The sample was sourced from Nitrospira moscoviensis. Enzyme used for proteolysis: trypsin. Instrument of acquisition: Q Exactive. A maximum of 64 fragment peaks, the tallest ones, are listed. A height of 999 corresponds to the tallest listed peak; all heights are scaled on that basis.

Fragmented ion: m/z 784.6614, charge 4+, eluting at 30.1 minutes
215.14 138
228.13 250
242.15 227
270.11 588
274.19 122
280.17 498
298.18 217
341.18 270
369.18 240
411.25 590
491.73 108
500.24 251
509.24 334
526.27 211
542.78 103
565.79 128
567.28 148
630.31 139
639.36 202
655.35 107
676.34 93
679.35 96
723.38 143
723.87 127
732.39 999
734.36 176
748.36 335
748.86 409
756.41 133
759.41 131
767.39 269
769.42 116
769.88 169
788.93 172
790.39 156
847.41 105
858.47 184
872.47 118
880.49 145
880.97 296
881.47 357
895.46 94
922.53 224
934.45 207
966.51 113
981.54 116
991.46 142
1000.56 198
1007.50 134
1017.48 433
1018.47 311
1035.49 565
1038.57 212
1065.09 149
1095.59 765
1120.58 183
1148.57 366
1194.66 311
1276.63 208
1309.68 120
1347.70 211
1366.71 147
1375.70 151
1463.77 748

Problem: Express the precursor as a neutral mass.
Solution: Take the m/z, subtract 1.00728, multiply what remains by 4, and you get 3134.616 Da.

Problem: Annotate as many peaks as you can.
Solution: y_2 +VR = 274.19, y_3 +H = 411.25, y_4 +D = 526.27, y_5 +L = 639.36, y_7 +IQ = 880.49, y_8 +T = 981.54, y_9 +G = 1038.57, y_10 +G = 1095.59, y_11 +V = 1194.66, y_12 +D = 1309.68, y_12++ = 655.35, y_13 +G = 1366.71, y_14 +P = 1463.77, y_14++ = 732.39, y_15++ +L = 788.93, y_17++ +PS = 880.97, b_5 = 676.34, b_6 +N = 790.39, b_7 +G = 847.41, b_8 +S = 934.45, b_9 +T = 1035.49, b_10 +I = 1148.57, b_11 +Q = 1276.63, b_12 +V = 1375.70, y_4-NH3 = 509.24, y_14-H2O++ = 723.38, y_14-NH3++ = 723.87, b_9-H2O = 1017.48, b_9-NH3 = 1018.47, b_10-H2O++ = 565.79, b_11-NH3++ = 630.31, b_12-H2O++ = 679.35, a_9 = 1007.50, a_10 = 1120.58, a_12 = 1347.70, int(TI) = 215.14, int(QV) = 228.13, int(IQ) = 242.15, int(PGD) = 270.11, int(PSL-H2O) = 280.17, int(PSL) = 298.18, int(PGDV) = 369.18, int(PSLPGD) = 567.28, y_17++ isotope = 881.47

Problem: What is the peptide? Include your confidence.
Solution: QYRVENGSTIQVPSLPGDVGGTIQLDHVR
Confidence: 98%

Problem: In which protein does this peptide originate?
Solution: Large ribosomal subunit protein bL21 (rplU, A0A0K2G982), residues 11 to 39.

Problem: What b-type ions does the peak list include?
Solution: b5, b6, b7, b8, b9, b10, b11 and b12.